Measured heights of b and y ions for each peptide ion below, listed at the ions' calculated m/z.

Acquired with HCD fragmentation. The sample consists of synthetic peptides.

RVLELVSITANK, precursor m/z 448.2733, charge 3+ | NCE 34
147.11, 89 <y1>;
249.66, 12 <b4^2+>;
256.18, 25 <b2>;
261.16, 228 <y2>;
273.67, 10 <y5^2+>;
332.19, 143 <y3>;
369.26, 99 <b3>;
399.25, 13 <b7^2+>;
433.24, 462 <y4>;
498.30, 999 <b4>;
546.32, 117 <y5>;
611.39, 983 <b5>;
633.36, 519 <y6>;
710.46, 148 <b6>;
732.43, 62 <y7>;
797.49, 72 <b7>

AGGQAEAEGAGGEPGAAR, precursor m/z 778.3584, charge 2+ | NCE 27
129.07, 16 <b2>;
175.12, 66 <y1>;
186.09, 87 <b3>;
246.16, 84 <y2>;
314.15, 272 <b4>;
317.19, 30 <y3>;
374.21, 23 <y4>;
385.18, 202 <b5>;
471.27, 917 <y5>;
486.23, 42 <y11^2+>;
514.23, 278 <b6>;
585.26, 201 <b7>;
600.31, 86 <y6>;
621.79, 21 <y14^2+>;
657.33, 190 <y7>;
685.82, 17 <y15^2+>;
714.35, 684 <y8>;
742.84, 22 <y17^2+>;
771.33, 92 <b9>;
785.39, 229 <y9>;
842.41, 999 <y10>;
899.39, 62 <b11>;
956.41, 19 <b12>;
971.45, 560 <y11>;
1042.49, 635 <y12>;
1085.45, 212 <b13>;
1171.53, 379 <y13>;
1242.57, 270 <y14>;
1310.56, 19 <b16>

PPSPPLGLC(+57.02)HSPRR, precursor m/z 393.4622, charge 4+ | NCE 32
175.12, 203 <y1>;
195.11, 26 <b2>;
282.14, 201 <b3>;
309.16, 12 <y7^3+>;
326.69, 77 <y5^2+>;
328.17, 12 <y8^3+>;
379.20, 565 <b4>;
406.70, 208 <y6^2+>;
428.27, 45 <y3>;
430.57, 81 <y11^3+>;
463.24, 85 <y7^2+>;
476.25, 31 <b5>;
491.75, 999 <y8^2+>;
515.30, 51 <y4>;
548.30, 295 <y9^2+>;
596.82, 170 <y10^2+>;
645.35, 72 <y11^2+>;
646.36, 61 <b7>;
652.36, 12 <y5>;
688.86, 28 <y12^2+>;
812.39, 17 <y6>

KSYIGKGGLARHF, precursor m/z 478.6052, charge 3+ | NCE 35
166.09, 245 <y1>;
216.13, 75 <b2>;
265.65, 27 <y4^2+>;
303.15, 227 <y2>;
322.19, 48 <y5^2+>;
339.20, 7 <b6^2+>;
350.70, 82 <y6^2+>;
367.71, 15 <b7^2+>;
379.21, 261 <y7^2+>;
396.22, 18 <b8^2+>;
443.26, 217 <y8^2+>;
459.25, 84 <y3>;
471.77, 586 <y9^2+>;
492.28, 52 <b4>;
528.31, 461 <y10^2+>;
530.28, 378 <y4>;
549.30, 68 <b5>;
566.34, 92 <b11^2+>;
609.84, 344 <y11^2+>;
634.86, 50 <b12^2+>;
643.37, 99 <y5>;
653.36, 886 <y12^2+>;
677.40, 40 <b6>;
700.39, 245 <y6>;
757.41, 999 <y7>;
885.51, 97 <y8>;
942.53, 391 <y9>;
1055.61, 61 <y10>

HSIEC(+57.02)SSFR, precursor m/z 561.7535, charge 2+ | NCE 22
175.12, 61 <y1>;
225.10, 670 <b2>;
338.18, 145 <b3>;
467.22, 104 <b4>;
496.25, 21 <y4>;
656.28, 169 <y5>;
714.29, 21 <b6>;
785.32, 312 <y6>;
898.41, 811 <y7>;
948.39, 30 <b8>;
985.44, 999 <y8>

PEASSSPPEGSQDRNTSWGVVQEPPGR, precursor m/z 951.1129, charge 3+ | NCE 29
175.12, 130 <y1>;
227.10, 361 <b2>;
298.14, 266 <b3>;
329.19, 148 <y3>;
385.17, 137 <b4>;
426.25, 999 <y4>;
472.20, 84 <b5>;
559.24, 74 <b6>;
656.29, 153 <b7>;
683.35, 70 <y6>;
782.42, 94 <y7>;
791.91, 364 <y14^2+>;
849.42, 114 <y15^2+>;
882.38, 73 <b9>;
938.51, 135 <y9>;
985.48, 168 <y18^2+>;
1098.53, 650 <y20^2+>;
1213.55, 126 <b23^2+>;
1277.60, 94 <y24^2+>;
1313.12, 118 <y25^2+>;
1377.64, 137 <y26^2+>

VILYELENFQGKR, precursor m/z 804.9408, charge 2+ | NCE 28
175.12, 140 <y1>;
213.16, 814 <b2>;
303.21, 28 <y2>;
326.24, 461 <b3>;
360.24, 155 <y3>;
439.73, 5 <y7^2+>;
488.29, 103 <y4>;
489.31, 91 <b4>;
496.27, 59 <y8^2+>;
560.79, 88 <y9^2+>;
618.35, 141 <b5>;
635.36, 121 <y5>;
642.32, 460 <y10^2+>;
698.86, 999 <y11^2+>;
731.43, 51 <b6>;
749.41, 334 <y6>;
755.41, 183 <y12^2+>;
860.48, 49 <b7>;
878.45, 441 <y7>;
974.52, 50 <b8>;
991.53, 463 <y8>;
1120.57, 491 <y9>;
1121.59, 228 <b9>;
1249.65, 11 <b10>;
1283.64, 491 <y10>;
1396.72, 329 <y11>;
1434.76, 3 <b12>;
1509.81, 6 <y12>

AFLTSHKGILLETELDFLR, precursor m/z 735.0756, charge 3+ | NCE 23
175.12, 192 <y1>;
219.11, 471 <b2>;
288.20, 46 <y2>;
332.19, 227 <y5^2+>;
332.20, 227 <b3>;
433.24, 122 <b4>;
435.27, 269 <y3>;
447.24, 45 <y7^2+>;
478.27, 126 <b9^2+>;
511.76, 27 <y8^2+>;
534.81, 553 <b10^2+>;
550.30, 553 <y4>;
568.30, 159 <y9^2+>;
591.36, 783 <b11^2+>;
624.85, 111 <y10^2+>;
655.88, 999 <b12^2+>;
663.38, 673 <y5>;
706.40, 495 <b13^2+>;
770.92, 760 <b14^2+>;
773.95, 105 <y13^2+>;
792.43, 426 <y6>;
827.46, 366 <b15^2+>;
842.48, 210 <y14^2+>;
884.98, 284 <b16^2+>;
885.99, 403 <y15^2+>;
893.47, 956 <y7>;
936.51, 566 <y16^2+>;
955.54, 133 <b9>;
958.51, 99 <b17^2+>;
993.06, 395 <y17^2+>;
1015.05, 123 <b18^2+>;
1022.52, 721 <y8>;
1068.62, 147 <b10>;
1135.60, 242 <y9>;
1181.70, 82 <b11>;
1248.68, 47 <y10>

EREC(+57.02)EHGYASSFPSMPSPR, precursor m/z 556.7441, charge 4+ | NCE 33
175.12, 105 <y1>;
228.63, 162 <y4^2+>;
272.17, 101 <y2>;
286.15, 24 <b2>;
294.15, 21 <y5^2+>;
300.12, 22 <b7^3+>;
359.20, 69 <y3>;
386.19, 148 <y7^2+>;
407.16, 31 <b10^3+>;
421.17, 29 <b6^2+>;
449.68, 154 <b7^2+>;
456.26, 999 <y4>;
531.21, 272 <b8^2+>;
566.73, 348 <b9^2+>;
587.30, 189 <y5>;
610.24, 147 <b10^2+>;
653.76, 186 <b11^2+>;
674.33, 242 <y6>;
727.29, 102 <b12^2+>;
771.38, 216 <y7>;
841.33, 58 <b6>;
1132.45, 25 <b9>

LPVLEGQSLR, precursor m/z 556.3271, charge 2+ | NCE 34
175.12, 331 <y1>;
211.14, 554 <b2>;
288.20, 134 <y2>;
310.21, 411 <b3>;
375.24, 65 <y3>;
401.72, 35 <y7^2+>;
423.30, 82 <b4>;
499.79, 776 <y9^2+>;
503.29, 36 <y4>;
552.34, 48 <b5>;
560.32, 461 <y5>;
689.36, 605 <y6>;
802.44, 999 <y7>;
901.51, 554 <y8>;
998.56, 151 <y9>

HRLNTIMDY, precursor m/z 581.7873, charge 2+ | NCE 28
182.08, 251 <y1>;
261.15, 9 <b4^2+>;
294.17, 60 <b2>;
297.11, 387 <y2>;
311.67, 194 <b5^2+>;
368.22, 412 <b6^2+>;
407.25, 18 <b3>;
428.15, 140 <y3>;
433.74, 241 <b7^2+>;
491.25, 999 <b8^2+>;
521.29, 66 <b4>;
541.23, 9 <y4>;
622.34, 252 <b5>;
735.43, 586 <b6>;
866.47, 389 <b7>;
981.49, 277 <b8>;
1025.51, 26 <y8>

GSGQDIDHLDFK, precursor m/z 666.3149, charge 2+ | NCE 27
145.06, 61 <b2>;
147.11, 172 <y1>;
202.08, 5 <b3>;
294.18, 999 <y2>;
330.14, 65 <b4>;
409.21, 163 <y3>;
444.23, 10 <y7^2+>;
445.17, 85 <b5>;
501.75, 23 <y8^2+>;
519.73, 5 <b10^2+>;
522.29, 113 <y4>;
558.25, 46 <b6>;
565.78, 71 <y9^2+>;
594.29, 396 <y10^2+>;
637.80, 145 <y11^2+>;
659.35, 181 <y5>;
673.28, 39 <b7>;
774.38, 301 <y6>;
810.34, 73 <b8>;
887.46, 154 <y7>;
923.42, 85 <b9>;
1002.49, 274 <y8>;
1038.45, 512 <b10>;
1130.55, 17 <y9>;
1185.52, 89 <b11>;
1187.57, 42 <y10>

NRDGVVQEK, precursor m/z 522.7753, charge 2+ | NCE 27
147.11, 740 <y1>;
271.15, 91 <b2>;
276.16, 673 <y2>;
321.17, 77 <b6^2+>;
385.20, 105 <b7^2+>;
386.18, 215 <b3>;
404.21, 268 <y3>;
503.28, 164 <y4>;
542.27, 443 <b5>;
641.34, 999 <b6>;
659.37, 207 <y6>;
769.40, 894 <b7>;
774.40, 183 <y7>;
898.44, 895 <b8>